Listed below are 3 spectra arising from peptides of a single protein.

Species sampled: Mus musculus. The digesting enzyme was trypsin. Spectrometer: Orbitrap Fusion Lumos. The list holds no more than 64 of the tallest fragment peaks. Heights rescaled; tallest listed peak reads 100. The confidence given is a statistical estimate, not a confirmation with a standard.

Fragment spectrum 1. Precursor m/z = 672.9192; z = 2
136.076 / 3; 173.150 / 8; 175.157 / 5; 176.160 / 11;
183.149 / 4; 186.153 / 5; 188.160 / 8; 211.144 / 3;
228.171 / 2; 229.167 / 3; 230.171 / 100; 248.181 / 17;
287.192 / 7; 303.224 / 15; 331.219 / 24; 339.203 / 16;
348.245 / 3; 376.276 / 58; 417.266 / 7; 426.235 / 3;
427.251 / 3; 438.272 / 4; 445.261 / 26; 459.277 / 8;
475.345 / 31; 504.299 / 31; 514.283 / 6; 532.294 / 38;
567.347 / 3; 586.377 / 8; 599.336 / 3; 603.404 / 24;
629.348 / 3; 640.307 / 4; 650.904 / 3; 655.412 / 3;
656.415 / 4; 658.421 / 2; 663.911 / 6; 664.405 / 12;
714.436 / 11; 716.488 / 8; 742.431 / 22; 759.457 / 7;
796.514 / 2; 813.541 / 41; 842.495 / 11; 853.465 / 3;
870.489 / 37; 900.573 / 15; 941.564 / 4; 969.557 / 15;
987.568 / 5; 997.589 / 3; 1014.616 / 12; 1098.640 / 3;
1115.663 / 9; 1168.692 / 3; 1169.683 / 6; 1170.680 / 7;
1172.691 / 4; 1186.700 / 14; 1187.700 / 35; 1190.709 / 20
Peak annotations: 183.149 int(PL-CO), 211.144 int(PL), 230.171 cleaved tag, 303.224 a(1), 331.219 b(1), 339.203 int(PLQ), 376.276 y(1), 417.266 a(2), 426.235 int(SPLQ), 427.251 b(2)-H2O, 438.272 int(PLQV), 445.261 b(2), 475.345 y(2), 504.299 a(3), 514.283 b(3)-H2O, 532.294 b(3), 586.377 y(3)-NH3, 603.404 y(3), 629.348 b(4), 663.911 p-H2O++, 664.405 p-NH3++, 714.436 a(5), 716.488 y(4), 742.431 b(5), 796.514 y(5)-NH3, 813.541 y(5), 842.495 a(6), 853.465 b(6)-NH3, 870.489 b(6), 900.573 y(6), 941.564 a(7), 969.557 b(7), 997.589 y(7)-NH3, 1014.616 y(7)
Putative IDs:
#1 (tmt)-TNSPLQVK(tmt) (prob. 99%)

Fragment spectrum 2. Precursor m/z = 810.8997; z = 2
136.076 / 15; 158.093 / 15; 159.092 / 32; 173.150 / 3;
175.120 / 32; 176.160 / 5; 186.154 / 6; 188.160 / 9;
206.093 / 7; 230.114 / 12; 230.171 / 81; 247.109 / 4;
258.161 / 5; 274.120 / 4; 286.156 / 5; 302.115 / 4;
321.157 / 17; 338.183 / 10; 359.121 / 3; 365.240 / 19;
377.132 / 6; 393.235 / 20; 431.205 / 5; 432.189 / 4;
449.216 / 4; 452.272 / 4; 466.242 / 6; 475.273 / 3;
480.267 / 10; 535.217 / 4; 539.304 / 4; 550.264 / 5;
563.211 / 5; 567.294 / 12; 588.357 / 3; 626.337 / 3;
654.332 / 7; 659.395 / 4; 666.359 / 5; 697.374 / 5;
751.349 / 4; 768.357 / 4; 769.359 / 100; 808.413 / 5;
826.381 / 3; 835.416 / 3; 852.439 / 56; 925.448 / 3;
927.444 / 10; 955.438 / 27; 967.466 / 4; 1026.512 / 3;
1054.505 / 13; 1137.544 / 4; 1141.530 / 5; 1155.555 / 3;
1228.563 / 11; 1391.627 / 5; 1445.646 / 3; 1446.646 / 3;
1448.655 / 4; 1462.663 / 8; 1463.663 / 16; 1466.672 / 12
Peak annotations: 136.076 imm. Y, 158.093 y(1)-NH3, 159.092 imm. W, 175.120 y(1), 230.114 int(TQ), 230.171 cleaved tag, 258.161 int(WV-CO), 274.120 int(DW-CO), 286.156 int(WV), 302.115 int(DW), 321.157 y(2)-NH3, 338.183 y(2), 365.240 a(1), 377.132 int(SSSD), 393.235 b(1), 449.216 y(3)-NH3, 452.272 a(2), 466.242 y(3), 480.267 b(2), 539.304 a(3), 550.264 y(4)-NH3, 567.294 b(3), 626.337 a(4), 654.332 b(4), 666.359 y(5), 751.349 b(5)-H2O, 769.359 b(5), 835.416 y(6)-NH3, 852.439 y(6), 927.444 a(6), 955.438 b(6), 967.466 y(7), 1026.512 a(7), 1054.505 b(7), 1137.544 b(8)-H2O, 1141.530 y(9), 1155.555 b(8), 1228.563 y(10)
Putative IDs:
#1 (tmt)-YSSSDWVTQYR (prob. 99%)

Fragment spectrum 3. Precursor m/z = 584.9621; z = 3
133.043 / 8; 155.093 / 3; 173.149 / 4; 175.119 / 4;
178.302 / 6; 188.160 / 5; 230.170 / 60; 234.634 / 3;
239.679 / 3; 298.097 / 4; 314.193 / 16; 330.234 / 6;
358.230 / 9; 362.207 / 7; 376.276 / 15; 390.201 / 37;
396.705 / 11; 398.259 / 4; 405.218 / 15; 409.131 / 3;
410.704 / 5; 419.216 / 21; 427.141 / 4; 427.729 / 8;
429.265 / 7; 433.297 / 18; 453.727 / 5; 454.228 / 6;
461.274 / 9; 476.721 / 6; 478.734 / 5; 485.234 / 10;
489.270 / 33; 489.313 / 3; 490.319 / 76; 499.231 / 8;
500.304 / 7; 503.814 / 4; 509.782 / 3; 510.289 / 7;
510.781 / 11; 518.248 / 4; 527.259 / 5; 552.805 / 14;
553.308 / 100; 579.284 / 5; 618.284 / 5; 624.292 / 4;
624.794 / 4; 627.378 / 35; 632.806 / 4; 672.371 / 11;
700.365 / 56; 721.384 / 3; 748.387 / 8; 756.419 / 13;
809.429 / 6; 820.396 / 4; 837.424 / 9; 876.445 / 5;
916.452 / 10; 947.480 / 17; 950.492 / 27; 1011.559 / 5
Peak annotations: 133.043 imm. C(cam), 230.170 cleaved tag, 298.097 int(HC(cam)), 314.193 y(4)++, 362.207 a(1), 376.276 y(1), 390.201 b(1), 409.131 int(HC(cam)E-H2O), 410.704 b(5)-NH3++, 419.216 b(5)++, 427.141 int(HC(cam)E), 433.297 y(2), 461.274 a(2), 489.270 b(2), 490.319 y(3), 499.231 b(6)++, 518.248 y(7)-H2O++, 527.259 y(7)++, 579.284 p-NH3+++, 624.292 y(9)-NH3++, 624.794 y(9)-NH3++ 13C, 627.378 y(4), 632.806 y(9)++, 672.371 a(4), 700.365 b(4), 756.419 y(5), 809.429 a(5), 820.396 b(5)-NH3, 837.424 b(5), 916.452 y(6)
Putative IDs:
#1 (tmt)-C(cam)VPNHC(cam)EHGGK(tmt) (prob. 99%)

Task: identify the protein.
Contactin-associated protein-like 2 (Cntnap2, Q9CPW0).

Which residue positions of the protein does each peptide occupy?
YSSSDWVTQYR (104-114), TNSPLQVK (484-491), CVPNHCEHGGK (558-568).

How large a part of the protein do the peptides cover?
Coverage: 30 of 1332 residues, 2%.